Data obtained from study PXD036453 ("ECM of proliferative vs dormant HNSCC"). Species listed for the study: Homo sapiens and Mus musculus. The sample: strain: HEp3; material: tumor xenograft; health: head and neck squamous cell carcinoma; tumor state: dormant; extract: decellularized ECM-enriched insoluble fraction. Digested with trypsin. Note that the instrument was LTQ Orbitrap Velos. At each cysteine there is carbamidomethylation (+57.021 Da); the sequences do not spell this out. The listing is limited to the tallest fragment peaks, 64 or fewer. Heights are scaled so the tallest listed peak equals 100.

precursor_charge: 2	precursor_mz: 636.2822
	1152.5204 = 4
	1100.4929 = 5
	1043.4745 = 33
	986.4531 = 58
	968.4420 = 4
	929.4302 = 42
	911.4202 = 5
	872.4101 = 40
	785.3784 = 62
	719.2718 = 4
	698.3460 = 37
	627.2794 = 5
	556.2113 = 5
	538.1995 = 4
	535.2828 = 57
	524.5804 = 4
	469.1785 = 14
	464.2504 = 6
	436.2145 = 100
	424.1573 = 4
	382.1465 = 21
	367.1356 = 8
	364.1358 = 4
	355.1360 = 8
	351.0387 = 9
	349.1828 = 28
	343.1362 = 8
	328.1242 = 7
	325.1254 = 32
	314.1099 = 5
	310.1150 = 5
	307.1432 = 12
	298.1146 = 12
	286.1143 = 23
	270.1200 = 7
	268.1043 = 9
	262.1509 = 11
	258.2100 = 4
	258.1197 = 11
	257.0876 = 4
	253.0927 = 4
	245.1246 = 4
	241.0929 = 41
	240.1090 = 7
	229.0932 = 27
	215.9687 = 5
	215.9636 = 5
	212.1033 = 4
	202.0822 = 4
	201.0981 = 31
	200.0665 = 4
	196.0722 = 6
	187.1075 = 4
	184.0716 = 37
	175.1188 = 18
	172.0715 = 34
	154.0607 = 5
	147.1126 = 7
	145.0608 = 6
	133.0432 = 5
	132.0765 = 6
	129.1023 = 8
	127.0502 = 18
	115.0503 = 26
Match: GGGGGGGSSYVSSSR, probability 99%
Mods: none
Formula: C49H78N18O22
Theoretical neutral mass: 1270.5538 Da
Backbone bonds with an ion: 13 of 14
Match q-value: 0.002
Measured neutral mass: 1270.550 Da
Peak assignments:
	1152.5204 = 4 [unknown]
	1100.4929 = 5 [y(12)]
	1043.4745 = 33 [y(11)]
	986.4531 = 58 [y(10)]
	968.4420 = 4 [y(10)-H2O]
	929.4302 = 42 [y(9)]
	911.4202 = 5 [y(9)-H2O]
	872.4101 = 40 [y(8)]
	785.3784 = 62 [y(7)]
	719.2718 = 4 [b(10)-H2O]
	698.3460 = 37 [y(6)]
	627.2794 = 5 [parent-H2O++]
	556.2113 = 5 [b(9)-H2O]
	538.1995 = 4 [unknown]
	535.2828 = 57 [y(5)]
	524.5804 = 4 [unknown]
	469.1785 = 14 [b(8)-H2O]
	464.2504 = 6 [unknown]
	436.2145 = 100 [y(4)]
	424.1573 = 4 [unknown]
	382.1465 = 21 [b(7)-H2O]
	367.1356 = 8 [unknown]
	364.1358 = 4 [unknown]
	355.1360 = 8 [unknown]
	351.0387 = 9 [unknown]
	349.1828 = 28 [y(3)]
	343.1362 = 8 [b(6)]
	328.1242 = 7 [unknown]
	325.1254 = 32 [b(6)-H2O]
	314.1099 = 5 [unknown]
	310.1150 = 5 [unknown]
	307.1432 = 12 [unknown]
	298.1146 = 12 [unknown]
	286.1143 = 23 [b(5)]
	270.1200 = 7 [unknown]
	268.1043 = 9 [b(5)-H2O]
	262.1509 = 11 [y(2)]
	258.2100 = 4 [unknown]
	258.1197 = 11 [a(5)]
	257.0876 = 4 [unknown]
	253.0927 = 4 [unknown]
	245.1246 = 4 [y(2)-NH3]
	241.0929 = 41 [unknown]
	240.1090 = 7 [unknown]
	229.0932 = 27 [b(4)]
	215.9687 = 5 [unknown]
	215.9636 = 5 [unknown]
	212.1033 = 4 [unknown]
	202.0822 = 4 [internal-GGS]
	201.0981 = 31 [a(4)]
	200.0665 = 4 [unknown]
	196.0722 = 6 [unknown]
	187.1075 = 4 [internal-VS]
	184.0716 = 37 [internal-GGS-H2O]
	175.1188 = 18 [y(1)]
	172.0715 = 34 [b(3)]
	154.0607 = 5 [b(3)-H2O]
	147.1126 = 7 [unknown]
	145.0608 = 6 [internal-GS]
	133.0432 = 5 [unknown]
	132.0765 = 6 [unknown]
	129.1023 = 8 [unknown]
	127.0502 = 18 [internal-GS-H2O]
	115.0503 = 26 [b(2)]